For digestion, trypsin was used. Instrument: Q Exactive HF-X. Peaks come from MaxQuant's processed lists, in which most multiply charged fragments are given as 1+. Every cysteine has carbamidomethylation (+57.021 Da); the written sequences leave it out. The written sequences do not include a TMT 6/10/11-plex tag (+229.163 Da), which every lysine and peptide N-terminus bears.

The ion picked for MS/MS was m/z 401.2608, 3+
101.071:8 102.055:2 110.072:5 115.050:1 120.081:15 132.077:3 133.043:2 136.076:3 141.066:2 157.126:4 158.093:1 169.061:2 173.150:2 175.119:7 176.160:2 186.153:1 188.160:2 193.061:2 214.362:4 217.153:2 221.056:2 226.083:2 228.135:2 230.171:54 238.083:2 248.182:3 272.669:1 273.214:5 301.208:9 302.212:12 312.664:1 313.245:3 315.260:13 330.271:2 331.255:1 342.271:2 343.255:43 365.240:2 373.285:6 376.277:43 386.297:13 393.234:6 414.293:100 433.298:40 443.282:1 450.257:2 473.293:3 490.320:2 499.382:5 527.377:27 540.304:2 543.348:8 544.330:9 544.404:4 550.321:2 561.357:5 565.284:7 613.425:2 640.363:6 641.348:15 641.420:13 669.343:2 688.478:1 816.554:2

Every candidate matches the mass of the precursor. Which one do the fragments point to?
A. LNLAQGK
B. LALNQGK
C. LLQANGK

B, i.e. LALNQGK. b and y ions with a match: 6 for A, 8 for B and 4 for C.

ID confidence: confident
Interpreted peaks:
414.293: b2
230.171: cleaved tag
343.255: b1
376.277: y1
433.298: y2
527.377: b3
315.260: a1
641.420: b4
386.297: a2
544.330: y3-NH3
543.348: y3-H2O
101.071: imm(Q)
499.382: a3
561.357: y3
228.135: int LN
613.425: a4
217.153: y2++
272.669: y3-NH3++